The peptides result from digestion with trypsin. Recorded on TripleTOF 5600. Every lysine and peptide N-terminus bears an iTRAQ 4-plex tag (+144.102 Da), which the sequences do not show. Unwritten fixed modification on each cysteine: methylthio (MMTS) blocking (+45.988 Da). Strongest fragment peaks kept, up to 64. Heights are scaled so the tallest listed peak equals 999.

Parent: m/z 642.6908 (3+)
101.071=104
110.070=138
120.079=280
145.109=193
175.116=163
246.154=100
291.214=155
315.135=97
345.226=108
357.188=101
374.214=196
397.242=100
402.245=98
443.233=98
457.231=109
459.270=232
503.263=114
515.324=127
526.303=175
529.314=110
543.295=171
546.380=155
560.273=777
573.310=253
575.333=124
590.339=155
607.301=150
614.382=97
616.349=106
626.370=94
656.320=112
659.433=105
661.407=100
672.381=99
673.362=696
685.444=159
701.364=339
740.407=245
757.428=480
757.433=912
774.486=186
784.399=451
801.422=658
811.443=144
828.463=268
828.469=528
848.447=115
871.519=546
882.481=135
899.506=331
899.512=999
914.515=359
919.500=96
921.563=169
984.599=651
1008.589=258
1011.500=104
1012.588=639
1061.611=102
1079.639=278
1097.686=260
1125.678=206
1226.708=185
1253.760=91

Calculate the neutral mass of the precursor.
1925.051 Da, calculated as (m/z − 1.00728) × 3.

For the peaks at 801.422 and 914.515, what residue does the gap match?
Subtraction gives 113.093, which matches the residue mass of leucine or isoleucine (L/I) (113.084).

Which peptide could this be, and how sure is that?
  LREVDAALLQLGEQAR	very strong, 99%

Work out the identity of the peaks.
175.12 -> y1 | 246.15 -> y2 | 374.21 -> y3 | 503.26 -> y4 | 560.27 -> y5 | 673.36 -> y6 | 801.42 -> y7 | 914.52 -> y8 | 757.43 -> b5 | 828.47 -> b6 | 899.51 -> b7 | 1012.59 -> b8 | 1125.68 -> b9 | 357.19 -> y3-NH3 | 784.40 -> y7-NH3 | 526.30 -> b3-NH3 | 740.41 -> b5-NH3 | 811.44 -> b6-NH3 | 882.48 -> b7-NH3 | 984.60 -> a8 | 1097.69 -> a9 | 101.07 -> Imm-Q | 145.11 -> intact tag

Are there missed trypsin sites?
Uncut after R2; total 1.